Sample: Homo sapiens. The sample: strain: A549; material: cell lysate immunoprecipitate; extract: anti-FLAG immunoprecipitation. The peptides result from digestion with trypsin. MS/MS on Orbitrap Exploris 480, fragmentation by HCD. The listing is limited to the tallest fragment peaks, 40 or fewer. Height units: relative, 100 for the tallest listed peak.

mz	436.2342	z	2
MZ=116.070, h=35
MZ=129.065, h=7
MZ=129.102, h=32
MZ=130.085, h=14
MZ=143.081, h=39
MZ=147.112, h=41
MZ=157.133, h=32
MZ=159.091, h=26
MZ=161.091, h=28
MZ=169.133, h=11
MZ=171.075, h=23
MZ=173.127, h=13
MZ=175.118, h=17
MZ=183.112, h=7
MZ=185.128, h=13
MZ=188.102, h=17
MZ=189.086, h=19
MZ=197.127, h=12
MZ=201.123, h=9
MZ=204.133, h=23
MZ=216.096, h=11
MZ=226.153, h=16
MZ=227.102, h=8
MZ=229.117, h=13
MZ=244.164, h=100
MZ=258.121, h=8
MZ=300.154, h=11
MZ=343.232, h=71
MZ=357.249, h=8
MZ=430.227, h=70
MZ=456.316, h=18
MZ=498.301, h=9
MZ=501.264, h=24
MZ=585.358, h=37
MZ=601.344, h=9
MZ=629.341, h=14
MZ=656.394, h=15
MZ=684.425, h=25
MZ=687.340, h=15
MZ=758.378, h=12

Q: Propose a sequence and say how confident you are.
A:
#1 IAWAPEGK: 0.99

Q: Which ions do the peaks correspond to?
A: y4 at 430.23 | y1 at 147.11 | a2 at 157.13 | y1-H2O at 129.10 | Imm-W at 159.09 | y5 at 501.26 | y2 at 204.13 | y6 at 687.34 | y1-NH3 at 130.09 | b2 at 185.13 | y7 at 758.38
Probable second peptide in the scan: STVEIPVK, 2+, precursor 436.76. Ions: b2 at 189.09 | y3 at 343.23 | y4 at 456.32 | y5 at 585.36 | y6 at 684.43